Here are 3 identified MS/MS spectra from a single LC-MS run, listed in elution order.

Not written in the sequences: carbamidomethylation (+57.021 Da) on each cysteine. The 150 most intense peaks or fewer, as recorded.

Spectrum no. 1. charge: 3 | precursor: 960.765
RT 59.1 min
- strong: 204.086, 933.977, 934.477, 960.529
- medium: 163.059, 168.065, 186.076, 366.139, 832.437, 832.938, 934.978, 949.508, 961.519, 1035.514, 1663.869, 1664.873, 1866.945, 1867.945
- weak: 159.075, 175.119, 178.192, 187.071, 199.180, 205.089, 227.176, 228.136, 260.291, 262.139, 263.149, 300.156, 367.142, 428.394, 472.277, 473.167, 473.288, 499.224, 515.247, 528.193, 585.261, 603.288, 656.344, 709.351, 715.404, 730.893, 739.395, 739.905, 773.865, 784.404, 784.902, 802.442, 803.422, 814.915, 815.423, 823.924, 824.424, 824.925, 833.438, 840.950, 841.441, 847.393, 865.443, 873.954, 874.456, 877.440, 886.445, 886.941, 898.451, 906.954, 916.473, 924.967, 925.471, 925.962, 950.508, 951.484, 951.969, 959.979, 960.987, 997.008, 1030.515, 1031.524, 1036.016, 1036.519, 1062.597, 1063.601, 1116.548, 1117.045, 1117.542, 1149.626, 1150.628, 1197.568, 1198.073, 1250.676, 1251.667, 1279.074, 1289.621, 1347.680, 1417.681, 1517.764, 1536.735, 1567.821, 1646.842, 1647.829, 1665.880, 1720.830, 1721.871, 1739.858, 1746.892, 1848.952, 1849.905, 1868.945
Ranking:
* GELN[+1216.4229]TSIFSSRPIDK [90%]
Theoretical neutral mass: 2879.2806 Da | Organism: Homo sapiens | Neutral mass: 2879.273 Da
Fragment annotation:
- 933.98: Y1^2
- 934.48: Y1^2 13C
- 204.09: HexNAc
- 1866.95: Y1
- 1867.95: Y1 13C
- 832.44: Y0^2
- 934.98: Y1^2 13C2
- 1663.87: Y0
- 832.94: Y0^2 13C
- 168.07: HexNAc-2H2O
- 1664.87: Y0 13C
- 186.08: HexNAc-H2O
- 949.51: y8
- 1035.51: Y2^2
- 366.14: HexHexNAc
- 1149.63: y10
- 1036.02: Y2^2 13C
- 1117.05: Y3^2 13C
- 1868.95: Y1 13C2
- 802.44: y7
- 1250.68: y11
- 1036.52: Y2^2 13C2
- 1116.55: Y3^2
- 950.51: y8 13C
- 1150.63: y10 13C
- 1665.88: Y0 13C2
- 1198.07: Y4^2 13C
- 1062.60: y9
- 833.44: Y0^2 13C2
- 1197.57: Y4^2
- 472.28: y4
- 205.09: HexNAc 13C
- 528.19: Hex2HexNAc
- 262.14: y2
- 1117.54: Y3^2 13C2
- 715.40: y6
- 1517.76: b14
- 515.25: b5
- 730.89: y13-NH3^2
- 300.16: b3
- 1347.68: y12-NH3
- 1063.60: y9 13C
- 228.14: internal LN
- 367.14: HexHexNAc 13C
- 159.08: a2
- 187.07: b2

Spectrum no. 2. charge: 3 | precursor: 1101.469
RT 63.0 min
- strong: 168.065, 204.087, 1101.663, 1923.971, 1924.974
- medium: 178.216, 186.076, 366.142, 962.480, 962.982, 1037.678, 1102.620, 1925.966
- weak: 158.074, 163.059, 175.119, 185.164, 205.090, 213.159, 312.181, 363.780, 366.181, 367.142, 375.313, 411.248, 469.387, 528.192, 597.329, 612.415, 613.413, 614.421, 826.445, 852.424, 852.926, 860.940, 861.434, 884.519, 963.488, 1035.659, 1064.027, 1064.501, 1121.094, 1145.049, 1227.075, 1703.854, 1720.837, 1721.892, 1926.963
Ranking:
* VIEEFYN[+1581.5551]QTWVHR [90%]
Theoretical neutral mass: 3301.3920 Da | Organism: Homo sapiens | Neutral mass: 3301.385 Da
Fragment annotation:
- 204.09: HexNAc
- 168.07: HexNAc-2H2O
- 366.14: HexHexNAc
- 186.08: HexNAc-H2O
- 962.48: Y1^2
- 962.98: Y1^2 13C
- 1720.84: Y0
- 312.18: y2
- 963.49: Y1^2 13C2
- 411.25: y3
- 528.19: Hex2HexNAc
- 205.09: HexNAc 13C
- 1145.05: Y3^2
- 597.33: y4
- 860.94: Y0^2
- 826.45: y6
- 175.12: y1
- 185.16: a2
- 367.14: HexHexNAc 13C
- 213.16: b2

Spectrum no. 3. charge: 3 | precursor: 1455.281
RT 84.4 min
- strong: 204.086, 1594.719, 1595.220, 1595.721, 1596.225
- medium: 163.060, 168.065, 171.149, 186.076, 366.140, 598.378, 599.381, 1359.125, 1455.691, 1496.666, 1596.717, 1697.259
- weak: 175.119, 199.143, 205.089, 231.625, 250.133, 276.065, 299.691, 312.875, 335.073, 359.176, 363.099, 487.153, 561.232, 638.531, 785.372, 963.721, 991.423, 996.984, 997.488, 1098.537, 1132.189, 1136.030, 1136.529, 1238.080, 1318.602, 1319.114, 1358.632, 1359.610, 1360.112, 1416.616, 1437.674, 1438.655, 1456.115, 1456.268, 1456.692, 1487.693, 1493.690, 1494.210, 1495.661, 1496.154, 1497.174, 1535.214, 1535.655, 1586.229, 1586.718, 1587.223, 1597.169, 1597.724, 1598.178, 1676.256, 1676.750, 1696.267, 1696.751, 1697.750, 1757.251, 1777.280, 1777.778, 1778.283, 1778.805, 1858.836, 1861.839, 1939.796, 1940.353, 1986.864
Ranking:
* VVCDSLEDYDTLGTLCN[+1378.4757]STEDGPIRR [90%]
Theoretical neutral mass: 4362.8249 Da | Organism: Homo sapiens | Neutral mass: 4362.821 Da
Fragment annotation:
- 1595.22: Y1^2 13C
- 1595.72: Y1^2 13C2
- 204.09: HexNAc
- 1596.23: Y1^2 13C3
- 1594.72: Y1^2
- 598.38: y5
- 168.07: HexNAc-2H2O
- 186.08: HexNAc-H2O
- 366.14: HexHexNAc
- 171.15: a2
- 599.38: y5 13C
- 1778.28: Y3^2 13C2
- 1777.78: Y3^2 13C
- 1777.28: Y3^2
- 205.09: HexNAc 13C
- 276.07: internal CD
- 175.12: y1
- 299.69: y5^2
- 1696.27: Y2^2
- 359.18: b3
- 199.14: b2
- 561.23: b5
- 363.10: internal CDS

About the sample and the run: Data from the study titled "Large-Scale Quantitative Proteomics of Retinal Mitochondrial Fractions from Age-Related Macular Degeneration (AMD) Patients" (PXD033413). Sampled organism(s): Homo sapiens. The proteins had been digested by trypsin. Analysis was carried out on Orbitrap Fusion Lumos.